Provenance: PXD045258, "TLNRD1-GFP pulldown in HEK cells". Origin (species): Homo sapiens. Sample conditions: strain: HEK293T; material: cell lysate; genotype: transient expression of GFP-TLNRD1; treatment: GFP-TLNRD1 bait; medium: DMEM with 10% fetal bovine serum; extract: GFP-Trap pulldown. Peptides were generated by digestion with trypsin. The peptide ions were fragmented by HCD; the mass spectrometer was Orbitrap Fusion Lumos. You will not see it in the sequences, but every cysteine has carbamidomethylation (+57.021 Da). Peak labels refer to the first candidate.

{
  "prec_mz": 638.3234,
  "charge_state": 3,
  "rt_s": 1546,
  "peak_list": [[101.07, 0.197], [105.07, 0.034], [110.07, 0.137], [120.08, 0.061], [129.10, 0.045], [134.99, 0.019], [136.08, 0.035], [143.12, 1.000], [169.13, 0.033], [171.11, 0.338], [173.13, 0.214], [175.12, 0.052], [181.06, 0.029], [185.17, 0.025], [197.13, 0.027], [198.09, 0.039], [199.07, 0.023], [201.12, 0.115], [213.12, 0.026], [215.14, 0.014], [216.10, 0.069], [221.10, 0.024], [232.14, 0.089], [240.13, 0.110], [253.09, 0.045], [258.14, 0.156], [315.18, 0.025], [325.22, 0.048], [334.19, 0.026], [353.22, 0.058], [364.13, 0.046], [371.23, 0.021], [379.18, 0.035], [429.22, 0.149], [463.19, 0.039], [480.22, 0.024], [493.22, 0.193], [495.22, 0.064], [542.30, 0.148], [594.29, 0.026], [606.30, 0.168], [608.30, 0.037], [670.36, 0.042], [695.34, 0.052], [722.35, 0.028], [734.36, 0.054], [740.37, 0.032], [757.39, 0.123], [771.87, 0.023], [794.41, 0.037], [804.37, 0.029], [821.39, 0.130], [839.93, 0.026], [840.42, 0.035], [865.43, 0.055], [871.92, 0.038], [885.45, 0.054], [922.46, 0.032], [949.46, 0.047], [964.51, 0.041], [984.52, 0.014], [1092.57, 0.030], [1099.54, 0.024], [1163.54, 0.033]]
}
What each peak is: 175.12 (y1 +R), 232.14 (y2 +G), 379.18 (y3 +M[+15.9949]), 493.22 (y4 +N), 606.30 (y5 +L), 734.36 (y6 +Q), 821.39 (y7 +S), 949.46 (y8 +Q), 1163.54 (y10 +DV), 771.87 (y13²⁺ +LT[+27.9949]H), 871.92 (y15²⁺ +SI), 171.11 (b2 +GL), 258.14 (b3 +S), 371.23 (b4 +I), 865.43 (b8), 964.51 (b9 +V), 1092.57 (b10 +Q), 315.18 (y3-CH4SO), 429.22 (y4-CH4SO), 542.30 (y5-CH4SO), 670.36 (y6-CH4SO), 757.39 (y7-CH4SO), 804.37 (y7-NH3), 885.45 (y8-CH4SO), 984.52 (y9-CH4SO), 1099.54 (y10-CH4SO), 839.93 (y15-CH4SO²⁺), 240.13 (b3-H2O), 353.22 (b4-H2O), 143.12 (a2), 173.13 (int. LS-CO), 198.09 (int. QS-H2O), 201.12 (int. LS), 216.10 (int. QS), 253.09 (int. HD), 480.22 (int. HDVQ), 495.22 (int. LT[+27.9949]HD), 101.07 (Q immonium), 110.07 (H immonium), 840.42 (y15-CH4SO²⁺+i)
Likeliest peptide: GLSILT[+27.9949]HDVQSQLNM[+15.9949]GR
P(correct): 85%
Modifications: formylation on T6 and oxidation on M15
Formula: C79H133N25O28S
Theoretical neutral mass: 1911.9473 Da
Intensity explained: 84%
Cleavages seen: 13 of 16
Protein: Talin rod domain-containing protein 1 (TLNRD1, Q9H1K6)
Position in protein: 88-104
Neutral mass: 1911.948 Da
Order not shown by the fragments: G1-L2, L5-H7